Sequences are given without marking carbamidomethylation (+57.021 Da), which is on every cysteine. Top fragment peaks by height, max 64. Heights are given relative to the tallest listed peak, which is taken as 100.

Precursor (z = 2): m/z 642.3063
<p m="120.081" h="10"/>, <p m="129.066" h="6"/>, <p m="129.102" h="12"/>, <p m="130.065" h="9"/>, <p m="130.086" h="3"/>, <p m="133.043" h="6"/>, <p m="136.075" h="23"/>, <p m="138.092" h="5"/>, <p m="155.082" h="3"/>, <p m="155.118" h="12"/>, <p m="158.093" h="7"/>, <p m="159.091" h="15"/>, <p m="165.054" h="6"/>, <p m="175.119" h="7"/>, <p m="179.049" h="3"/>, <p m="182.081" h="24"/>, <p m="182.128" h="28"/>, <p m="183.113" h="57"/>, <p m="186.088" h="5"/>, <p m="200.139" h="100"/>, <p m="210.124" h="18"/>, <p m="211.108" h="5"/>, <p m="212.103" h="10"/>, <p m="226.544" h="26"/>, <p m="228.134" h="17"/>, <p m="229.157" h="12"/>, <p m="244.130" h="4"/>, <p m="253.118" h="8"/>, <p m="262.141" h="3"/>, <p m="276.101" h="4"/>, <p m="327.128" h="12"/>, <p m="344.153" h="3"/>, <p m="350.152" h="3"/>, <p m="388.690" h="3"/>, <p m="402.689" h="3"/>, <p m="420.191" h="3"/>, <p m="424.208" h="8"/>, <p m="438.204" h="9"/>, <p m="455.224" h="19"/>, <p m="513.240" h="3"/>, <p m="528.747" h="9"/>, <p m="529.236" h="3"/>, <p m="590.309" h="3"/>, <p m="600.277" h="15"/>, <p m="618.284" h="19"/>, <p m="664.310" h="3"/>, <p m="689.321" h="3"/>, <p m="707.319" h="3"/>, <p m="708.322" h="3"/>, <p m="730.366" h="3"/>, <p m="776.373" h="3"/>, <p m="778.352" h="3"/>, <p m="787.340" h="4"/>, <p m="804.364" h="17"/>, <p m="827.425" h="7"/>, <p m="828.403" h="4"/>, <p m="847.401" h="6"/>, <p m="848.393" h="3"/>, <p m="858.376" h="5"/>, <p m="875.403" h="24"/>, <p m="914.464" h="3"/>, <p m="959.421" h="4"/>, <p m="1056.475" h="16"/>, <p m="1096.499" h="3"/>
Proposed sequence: QVPNDKYWAY, probability 98%
Chemical formula: C61H82N14O17; Theoretical neutral mass: 1282.5982 Da; Intensity explained: 46%; Bond coverage: 5 of 9; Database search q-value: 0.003; From protein: ABC transporter substrate-binding protein (CBS1_04840, A0ABX5QRL8); Protein's organism: Fervidobacterium changbaicum; Cleavage: one end was not made by the enzyme
Assignments:
m/z 136.08: imm(Y)
m/z 159.09: imm(W)
m/z 182.08: y1
m/z 200.14: a2
m/z 210.12: b2-H2O
m/z 211.11: b2-NH3
m/z 228.13: b2
m/z 253.12: y2
m/z 327.13: internal PND
m/z 455.22: internal PNDK
m/z 528.75: y8++
m/z 618.28: internal PNDKY
m/z 730.37: y5
m/z 804.36: internal PNDKYW
m/z 828.40: b7-NH3
m/z 959.42: y7
m/z 1056.48: y8

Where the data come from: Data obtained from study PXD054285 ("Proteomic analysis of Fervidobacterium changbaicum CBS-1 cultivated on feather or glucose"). organism=Fervidobacterium changbaicum. Conditions of this sample: strain: CBS-1; genome: CP026721. Peptides were produced with trypsin as the protease. Data were collected on Orbitrap Exploris 480.